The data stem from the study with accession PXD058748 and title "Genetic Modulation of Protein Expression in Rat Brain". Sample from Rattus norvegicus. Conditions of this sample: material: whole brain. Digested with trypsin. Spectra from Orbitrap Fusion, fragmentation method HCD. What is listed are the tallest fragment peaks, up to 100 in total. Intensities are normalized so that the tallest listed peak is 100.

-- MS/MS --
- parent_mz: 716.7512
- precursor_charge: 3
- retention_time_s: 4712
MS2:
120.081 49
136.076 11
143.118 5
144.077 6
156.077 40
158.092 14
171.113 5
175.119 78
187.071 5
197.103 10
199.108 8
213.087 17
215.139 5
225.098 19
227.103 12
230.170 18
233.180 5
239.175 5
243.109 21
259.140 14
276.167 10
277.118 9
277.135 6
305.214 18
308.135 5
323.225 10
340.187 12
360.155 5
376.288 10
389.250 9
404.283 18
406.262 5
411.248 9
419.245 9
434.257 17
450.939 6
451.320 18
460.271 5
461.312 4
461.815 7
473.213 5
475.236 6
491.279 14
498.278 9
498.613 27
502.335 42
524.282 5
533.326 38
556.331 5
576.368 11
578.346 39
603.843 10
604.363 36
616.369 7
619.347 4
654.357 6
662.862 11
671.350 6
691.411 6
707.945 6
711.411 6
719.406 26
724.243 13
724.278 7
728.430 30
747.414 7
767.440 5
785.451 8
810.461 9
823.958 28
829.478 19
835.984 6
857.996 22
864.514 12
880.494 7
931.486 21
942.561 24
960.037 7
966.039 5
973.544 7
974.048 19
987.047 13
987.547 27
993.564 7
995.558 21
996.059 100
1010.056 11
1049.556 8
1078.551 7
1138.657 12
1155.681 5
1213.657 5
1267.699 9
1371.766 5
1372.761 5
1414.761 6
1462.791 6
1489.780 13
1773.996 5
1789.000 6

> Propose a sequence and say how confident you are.
[TMTpro]-EGLLFEGRITPELLTR
Certainty: secure, 99%

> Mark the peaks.
m/z 120.08: F immonium
m/z 143.12: int(GL-28)
m/z 158.09: y_1-17
m/z 171.11: int(GL)
m/z 175.12: y_1
m/z 187.07: int(EG)
m/z 199.11: int(TP)
m/z 215.14: int(IT)
m/z 227.10: int(PE)
m/z 259.14: y_2-17
m/z 276.17: y_2
m/z 277.12: int(FE)
m/z 305.21: whole tag
m/z 340.19: int(PEL)
m/z 389.25: y_3
m/z 406.26: a_1
m/z 434.26: b_1
m/z 491.28: b_2
m/z 502.34: y_4
m/z 576.37: a_3
m/z 578.35: y_10^2
m/z 603.84: b_8^2
m/z 604.36: b_3
m/z 728.43: y_6
m/z 823.96: b_12^2
m/z 829.48: y_7
m/z 858.00: y_15^2
m/z 864.51: b_5
m/z 880.49: b_13^2
m/z 942.56: y_8
m/z 993.56: b_6
m/z 1138.66: y_10-17
m/z 1155.68: y_10
m/z 1267.70: y_11-17
m/z 1414.76: y_12-17

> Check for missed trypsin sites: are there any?
Uncut after R8; total 1.

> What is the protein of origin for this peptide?
Hexokinase-1 (Hk1, P05708), residues 316 to 331.

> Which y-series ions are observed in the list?
y1, y2, y3, y4, y6, y7, y8, y10 and y15.